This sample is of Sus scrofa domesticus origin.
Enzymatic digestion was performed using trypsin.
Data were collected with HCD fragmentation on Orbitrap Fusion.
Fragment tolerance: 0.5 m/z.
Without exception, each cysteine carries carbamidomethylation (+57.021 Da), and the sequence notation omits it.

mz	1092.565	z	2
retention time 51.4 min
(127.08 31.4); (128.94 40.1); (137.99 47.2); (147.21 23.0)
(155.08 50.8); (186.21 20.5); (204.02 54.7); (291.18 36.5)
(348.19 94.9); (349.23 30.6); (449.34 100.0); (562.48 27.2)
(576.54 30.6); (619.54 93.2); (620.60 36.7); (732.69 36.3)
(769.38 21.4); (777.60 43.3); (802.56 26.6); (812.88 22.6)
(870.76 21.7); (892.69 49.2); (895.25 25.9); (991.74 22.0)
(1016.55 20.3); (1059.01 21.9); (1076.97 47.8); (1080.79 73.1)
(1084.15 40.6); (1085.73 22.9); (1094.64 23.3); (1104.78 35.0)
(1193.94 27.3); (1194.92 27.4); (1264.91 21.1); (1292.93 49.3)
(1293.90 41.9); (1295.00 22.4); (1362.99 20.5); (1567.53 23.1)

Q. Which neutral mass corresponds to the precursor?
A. 2183.115 Da, found by subtracting 1.00728 from the m/z and multiplying the difference by 2.

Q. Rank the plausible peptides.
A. GPPPARPEYDLVCIGLTGSGK (prob. 99%)

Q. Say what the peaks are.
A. y1 (147.21); y2 (204.02); y3 (291.18); y4 (348.19); y5 (449.34); y6 (562.48); y7 (619.54); y8 (732.69); y9 (892.69); y10 (991.74); y11 (1104.78); b2 (155.08); b6 (576.54); b8 (802.56); b10 (1080.79); b11 (1193.94); b12 (1292.93); y2-H2O (186.21); a2 (127.08); a12 (1264.91); y7 13C (620.60); b12 13C (1293.90)

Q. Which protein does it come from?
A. ADP-ribosylation factor-like protein 15 (ARL15, A0A4X1SPE4), residues 44 to 64 (not unique: other genes encoding it, 2).

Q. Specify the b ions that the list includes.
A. b2, b6, b8, b10, b11 and b12.